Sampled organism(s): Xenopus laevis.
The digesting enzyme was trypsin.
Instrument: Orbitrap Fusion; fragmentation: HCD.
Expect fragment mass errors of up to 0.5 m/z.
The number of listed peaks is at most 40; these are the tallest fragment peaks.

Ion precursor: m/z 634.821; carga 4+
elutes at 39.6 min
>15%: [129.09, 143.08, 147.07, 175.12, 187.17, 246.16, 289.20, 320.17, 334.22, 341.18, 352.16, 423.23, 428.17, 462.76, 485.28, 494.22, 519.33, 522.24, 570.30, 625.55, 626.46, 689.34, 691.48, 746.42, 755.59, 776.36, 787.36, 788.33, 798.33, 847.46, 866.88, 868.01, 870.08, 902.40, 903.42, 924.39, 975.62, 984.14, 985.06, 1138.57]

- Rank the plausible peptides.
  KMLQHYLQIKNGESM(+15.99)SSTATPR, probability 95%

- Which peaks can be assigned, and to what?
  {"y1": 175.12, "b3(2+) or y3(2+)": 187.17, "b5(2+)": 320.17, "b8(2+)": 522.24, "y11(2+)": 570.30, "y13(2+)": 691.48, "b9-17": 1138.57}

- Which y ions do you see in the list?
  y1, y11 and y13.

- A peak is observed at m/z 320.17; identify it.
  m/z 320.17 is identified as b5(2+), representing the first 5 residues (KMLQH), charge 2+.